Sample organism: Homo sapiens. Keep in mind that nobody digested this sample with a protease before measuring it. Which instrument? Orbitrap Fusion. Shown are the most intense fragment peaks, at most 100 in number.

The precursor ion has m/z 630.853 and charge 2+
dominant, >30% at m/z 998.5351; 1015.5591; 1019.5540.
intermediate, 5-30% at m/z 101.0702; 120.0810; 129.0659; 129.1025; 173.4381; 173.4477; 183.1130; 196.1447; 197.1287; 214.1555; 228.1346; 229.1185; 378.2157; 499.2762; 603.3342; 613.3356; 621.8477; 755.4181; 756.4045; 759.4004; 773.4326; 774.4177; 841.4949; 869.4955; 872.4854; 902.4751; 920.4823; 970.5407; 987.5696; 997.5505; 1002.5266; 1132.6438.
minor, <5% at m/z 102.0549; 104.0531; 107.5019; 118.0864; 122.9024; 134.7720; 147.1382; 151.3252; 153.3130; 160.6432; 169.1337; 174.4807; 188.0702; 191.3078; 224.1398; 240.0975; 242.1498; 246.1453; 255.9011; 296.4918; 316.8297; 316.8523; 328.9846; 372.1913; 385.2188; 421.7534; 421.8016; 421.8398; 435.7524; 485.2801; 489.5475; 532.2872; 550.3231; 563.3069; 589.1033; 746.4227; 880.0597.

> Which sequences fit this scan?
QIFLRDIEQV 99%

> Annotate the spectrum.
1019.5540: y8+; 998.5351: b8-NH3+; 1015.5591: b8+; 756.4045: b6-NH3+; 214.1555: a2+; 869.4955: b7-NH3+; 120.0810: imm F; 773.4326: b6+; 872.4854: y7+; 228.1346: y2-H2O+; 997.5505: b8-H2O+; 1002.5266: y8-NH3+; 621.8477: precursor-H2O++; 229.1185: y2-NH3+; 378.2157: b6-H2O++; 987.5696: a8+; 101.0702: a1+; 499.2762: b8-H2O++; 759.4004: y6+; 755.4181: b6-H2O+; 1132.6438: y9+; 224.1398: b2-H2O+; 563.3069: b9-H2O++; 372.1913: b3-NH3+; 118.0864: y1+; 485.2801: b4-NH3+; 532.2872: internal-FLRD; 242.1498: b2+; 102.0549: imm E; 246.1453: y2+; 385.2188: internal-LRD